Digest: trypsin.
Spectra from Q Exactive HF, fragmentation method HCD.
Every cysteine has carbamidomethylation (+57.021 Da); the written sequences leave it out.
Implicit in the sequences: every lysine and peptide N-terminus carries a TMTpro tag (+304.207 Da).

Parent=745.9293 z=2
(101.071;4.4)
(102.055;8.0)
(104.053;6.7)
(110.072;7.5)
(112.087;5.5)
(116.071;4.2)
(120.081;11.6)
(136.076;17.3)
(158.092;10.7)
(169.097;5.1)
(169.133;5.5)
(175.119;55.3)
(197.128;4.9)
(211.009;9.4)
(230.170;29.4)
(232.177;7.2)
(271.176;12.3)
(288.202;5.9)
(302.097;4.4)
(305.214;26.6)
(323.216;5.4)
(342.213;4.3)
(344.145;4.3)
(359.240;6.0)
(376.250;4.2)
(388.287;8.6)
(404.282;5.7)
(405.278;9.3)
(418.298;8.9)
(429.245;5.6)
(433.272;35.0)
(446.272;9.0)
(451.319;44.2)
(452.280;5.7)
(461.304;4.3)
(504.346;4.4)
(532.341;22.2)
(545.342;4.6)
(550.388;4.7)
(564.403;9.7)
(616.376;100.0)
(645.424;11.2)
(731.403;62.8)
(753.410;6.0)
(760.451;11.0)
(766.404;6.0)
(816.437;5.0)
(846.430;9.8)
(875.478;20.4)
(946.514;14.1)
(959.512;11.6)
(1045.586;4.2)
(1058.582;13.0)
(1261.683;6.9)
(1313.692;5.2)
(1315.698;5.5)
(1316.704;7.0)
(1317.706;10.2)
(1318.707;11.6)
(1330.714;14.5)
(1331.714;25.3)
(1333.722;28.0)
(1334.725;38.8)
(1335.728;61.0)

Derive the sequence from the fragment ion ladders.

From precursor m/z 745.9293 and charge 2+, the neutral mass comes to 1489.844 Da.

y-ion series, C-terminus onward, starting at 19.018 (water plus a proton):
y1 175.119: +156.101 = R
y2 288.202: +113.083 = L/I
y3 359.240: +71.038 = A
y4 446.272: +87.032 = S
y5 545.342: +99.070 = V
y6 616.376: +71.034 = A
y7 731.403: +115.027 = D
y8 846.430: +115.027 = D
y9 959.512: +113.082 = L/I
y10 1058.582: +99.070 = V
What remains between the final y ion and the whole peptide (MH+)? 432.27 = Q with the terminal +304.21

b-ion ladder, read starting at the N-terminus, from a single proton (1.007):
b1 433.272: +432.265 = Q with the terminal +304.21
b2 532.341: +99.069 = V
b3 645.424: +113.083 = L/I
b4 760.451: +115.027 = D
b5 875.478: +115.027 = D
b6 946.514: +71.036 = A
b7 1045.586: +99.072 = V

The peptide QVLDDAVSALR is the match, with a theoretical mass of 1489.842 Da. Note that the steps do not separate L from I.

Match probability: 0.99
Assignments: 616.376 is y(6), 731.403 is y(7), 175.119 is y(1), 433.272 is b(1), 305.214 is whole tag, 532.341 is b(2), 875.478 is b(5), 946.514 is b(6), 1058.582 is y(10), 271.176 is y(2)-NH3, 959.512 is y(9), 645.424 is b(3), 760.451 is b(4), 158.092 is y(1)-NH3, 846.430 is y(8), 405.278 is a(1), 446.272 is y(4), 359.240 is y(3), 288.202 is y(2), 429.245 is y(4)-NH3, 112.087 is immonium R-NH3, 545.342 is y(5), 504.346 is a(2), 101.071 is immonium Q, 302.097 is internal DDA, 344.145 is internal LDD, 342.213 is y(3)-NH3, 1045.586 is b(7)